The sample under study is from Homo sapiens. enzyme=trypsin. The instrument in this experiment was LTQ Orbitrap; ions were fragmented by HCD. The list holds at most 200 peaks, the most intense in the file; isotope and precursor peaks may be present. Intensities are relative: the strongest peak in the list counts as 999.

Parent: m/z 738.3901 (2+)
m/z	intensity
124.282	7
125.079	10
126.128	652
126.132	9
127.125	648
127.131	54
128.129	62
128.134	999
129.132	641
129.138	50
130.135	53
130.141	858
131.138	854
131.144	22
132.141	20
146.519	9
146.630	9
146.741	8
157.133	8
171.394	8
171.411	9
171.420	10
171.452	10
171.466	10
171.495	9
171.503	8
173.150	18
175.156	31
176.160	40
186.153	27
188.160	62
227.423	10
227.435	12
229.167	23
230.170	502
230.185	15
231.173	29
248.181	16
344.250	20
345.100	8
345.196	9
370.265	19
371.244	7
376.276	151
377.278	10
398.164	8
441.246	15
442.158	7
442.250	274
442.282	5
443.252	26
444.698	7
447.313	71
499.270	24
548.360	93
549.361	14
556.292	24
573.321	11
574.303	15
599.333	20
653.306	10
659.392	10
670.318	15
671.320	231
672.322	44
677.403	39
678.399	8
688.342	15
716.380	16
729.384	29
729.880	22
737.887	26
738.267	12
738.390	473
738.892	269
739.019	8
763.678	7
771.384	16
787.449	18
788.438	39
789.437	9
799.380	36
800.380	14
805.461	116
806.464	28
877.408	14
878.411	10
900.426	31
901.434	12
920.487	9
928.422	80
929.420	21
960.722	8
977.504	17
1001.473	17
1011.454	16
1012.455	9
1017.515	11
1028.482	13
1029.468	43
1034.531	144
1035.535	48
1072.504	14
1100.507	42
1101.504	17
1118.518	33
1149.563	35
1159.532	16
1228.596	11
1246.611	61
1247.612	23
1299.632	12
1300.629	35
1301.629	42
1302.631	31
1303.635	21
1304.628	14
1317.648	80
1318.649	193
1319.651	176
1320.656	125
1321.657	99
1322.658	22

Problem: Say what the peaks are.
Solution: 376.276 [y1] | 447.313 [y2] | 548.360 [y3] | 677.403 [y4] | 805.461 [y5] | 920.487 [y6] | 977.504 [y7] | 1034.531 [y8] | 1149.563 [y9] | 442.250 [b2] | 499.270 [b3] | 556.292 [b4] | 671.320 [b5] | 799.380 [b6] | 928.422 [b7] | 1029.468 [b8] | 1100.507 [b9] | 659.392 [y4-H2O] | 787.449 [y5-H2O] | 788.438 [y5-NH3] | 653.306 [b5-H2O] | 1011.454 [b8-H2O] | 771.384 [a6] | 900.426 [a7] | 1001.473 [a8] | 1072.504 [a9] | 729.384 [precursor-H2O++] | 738.390 [precursor++] | 230.170 [tag ion] | 126.128 [tag reporter] | 126.132 [tag reporter] | 127.125 [tag reporter] | 127.131 [tag reporter] | 128.129 [tag reporter] | 128.134 [tag reporter] | 129.132 [tag reporter] | 129.138 [tag reporter] | 130.135 [tag reporter] | 130.141 [tag reporter] | 131.138 [tag reporter] | 131.144 [tag reporter] | 132.141 [tag reporter isotope] | 231.173 [tag ion isotope] | 377.278 [y1 isotope] | 443.252 [b2 isotope] | 549.361 [y3 isotope] | 672.322 [b5 isotope] | 729.880 [precursor-H2O++ isotope] | 738.892 [precursor++ isotope] | 789.437 [y5-NH3 isotope] | 800.380 [b6 isotope] | 806.464 [y5 isotope] | 901.434 [a7 isotope] | 929.420 [b7 isotope] | 1012.455 [b8-H2O isotope] | 1035.535 [y8 isotope] | 1101.504 [b9 isotope]

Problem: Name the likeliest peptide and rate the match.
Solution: [TMT6plex]-PDGGDQETAK[TMT6plex]
Match probability: 99%

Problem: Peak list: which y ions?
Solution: y1, y2, y3, y4, y5, y6, y7, y8 and y9.

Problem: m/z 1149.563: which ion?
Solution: The peak at m/z 1149.563 is the ion y9, which here means the last 9 residues (DGGDQETAK), charge 1+.